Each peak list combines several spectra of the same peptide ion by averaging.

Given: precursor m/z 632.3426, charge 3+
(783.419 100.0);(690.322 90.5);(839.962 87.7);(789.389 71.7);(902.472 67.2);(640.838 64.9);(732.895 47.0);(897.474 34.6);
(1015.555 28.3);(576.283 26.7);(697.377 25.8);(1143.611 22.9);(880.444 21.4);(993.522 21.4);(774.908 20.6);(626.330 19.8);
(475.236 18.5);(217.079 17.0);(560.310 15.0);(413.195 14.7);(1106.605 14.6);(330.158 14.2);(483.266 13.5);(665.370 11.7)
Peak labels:
y3 +HYR	475.236
y4 +T	576.283
y5 +N	690.322
y6 +V	789.389
y7 +L	902.472
y8 +I	1015.555
y9 +Q	1143.611
y10++ +H	640.838
y11++ +I	697.377
y12++ +A	732.895
y13++ +T	783.419
y14++ +L	839.962
y14+++	560.310
y15++ +D	897.474
b2 +TD	217.079
b3 +L	330.158
b8	880.444
b9 +I	993.522
b10 +L	1106.605
y13-NH3++	774.908
b4-H2O	413.195
precursor-H2O+++	626.330
Match: TDLTAIHQILVNTHYR - confident, 99%
Modifications: none; Formula: C84H135N25O25; Calculated mass: 1894.0061 Da; Explained intensity: 97%

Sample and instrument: The material is from Zea mays. The spectra were recorded with CID fragmentation.